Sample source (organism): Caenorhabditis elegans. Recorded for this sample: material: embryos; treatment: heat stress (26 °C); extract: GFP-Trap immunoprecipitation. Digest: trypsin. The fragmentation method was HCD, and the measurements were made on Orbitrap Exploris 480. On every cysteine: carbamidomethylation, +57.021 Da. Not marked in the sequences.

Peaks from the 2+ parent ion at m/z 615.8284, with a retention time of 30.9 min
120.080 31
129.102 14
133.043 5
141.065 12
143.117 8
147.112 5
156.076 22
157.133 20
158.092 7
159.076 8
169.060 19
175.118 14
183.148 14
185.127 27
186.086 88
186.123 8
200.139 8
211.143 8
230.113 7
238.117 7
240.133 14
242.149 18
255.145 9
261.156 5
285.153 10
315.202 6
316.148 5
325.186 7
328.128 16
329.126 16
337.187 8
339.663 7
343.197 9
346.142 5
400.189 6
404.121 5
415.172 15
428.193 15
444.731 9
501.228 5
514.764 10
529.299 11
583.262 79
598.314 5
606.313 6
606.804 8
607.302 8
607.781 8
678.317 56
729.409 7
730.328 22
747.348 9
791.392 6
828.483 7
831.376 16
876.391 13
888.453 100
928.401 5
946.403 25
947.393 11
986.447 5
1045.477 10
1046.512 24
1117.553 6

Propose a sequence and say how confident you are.
- LAGTPLPYQDR	high

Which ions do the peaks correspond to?
* 175.12 = y_1+
* 678.32 = y_5+
* 339.66 = y_5++
* 888.45 = y_7+
* 444.73 = y_7++
* 1046.51 = y_9+
* 1117.55 = y_10+
* 185.13 = b_2+
* 242.15 = b_3+
* 343.20 = b_4+
* 158.09 = y_1-NH3+
* 400.19 = y_3-H2O+
* 514.76 = y_9-H2O++
* 325.19 = b_4-H2O+
* 157.13 = a_2+
* 315.20 = a_4+
* 230.11 = int. AGT